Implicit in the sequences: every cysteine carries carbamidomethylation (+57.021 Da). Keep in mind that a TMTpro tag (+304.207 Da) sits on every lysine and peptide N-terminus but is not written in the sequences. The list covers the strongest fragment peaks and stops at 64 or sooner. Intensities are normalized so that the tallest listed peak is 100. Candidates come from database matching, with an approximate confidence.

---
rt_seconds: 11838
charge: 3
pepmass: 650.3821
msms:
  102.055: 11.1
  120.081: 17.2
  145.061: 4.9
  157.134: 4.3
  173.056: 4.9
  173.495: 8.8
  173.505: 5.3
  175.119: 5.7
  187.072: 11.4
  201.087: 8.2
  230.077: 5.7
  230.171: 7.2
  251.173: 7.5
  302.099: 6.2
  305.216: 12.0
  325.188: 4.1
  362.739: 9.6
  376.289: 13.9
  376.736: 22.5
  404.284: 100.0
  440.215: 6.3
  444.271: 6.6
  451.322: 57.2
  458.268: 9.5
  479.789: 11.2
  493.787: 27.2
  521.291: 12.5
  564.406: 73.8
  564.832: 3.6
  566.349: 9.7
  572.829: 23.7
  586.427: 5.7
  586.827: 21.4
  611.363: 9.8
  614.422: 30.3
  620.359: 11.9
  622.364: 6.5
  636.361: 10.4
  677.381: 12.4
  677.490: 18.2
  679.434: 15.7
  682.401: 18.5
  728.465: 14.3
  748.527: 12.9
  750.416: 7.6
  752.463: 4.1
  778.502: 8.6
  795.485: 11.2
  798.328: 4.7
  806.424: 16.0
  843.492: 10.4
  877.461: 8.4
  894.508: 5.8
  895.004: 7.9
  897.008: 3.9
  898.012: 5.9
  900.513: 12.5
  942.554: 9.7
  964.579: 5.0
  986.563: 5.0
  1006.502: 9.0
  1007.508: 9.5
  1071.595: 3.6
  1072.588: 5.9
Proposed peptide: VPINDGN(+0.98)GEAILK
Estimated probability: 0.50
Close rivals: VPINDGNGEAILK isolated at M+1 [0.40]
Either deamidation, or the instrument picked a heavier isotope.
Protein: Complement C3 (C3, Q2UVX4)
Protein positions: 290-302
Precursor neutral mass: 1948.124 Da
Peak labels, assuming the first:
y1: 451.322
y2: 564.406
y3: 677.490
y4: 748.527
b1: 404.284
b3: 614.422
b4: 728.465
b5: 843.492
b6: 900.513
a1: 376.289
a3: 586.427
internal DG-CO: 145.061
internal DG: 173.056
internal GE: 187.072
internal EA: 201.087
internal ND: 230.077
internal N(+0.98)GE: 302.099
internal PIN: 325.188
internal PIND: 440.215
E immonium: 102.055
tag ion: 305.216

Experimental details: Sample origin: Mus musculus. The proteins underwent trypsin digestion. Mass spectrometer: Orbitrap Fusion. Fragmentation method: HCD.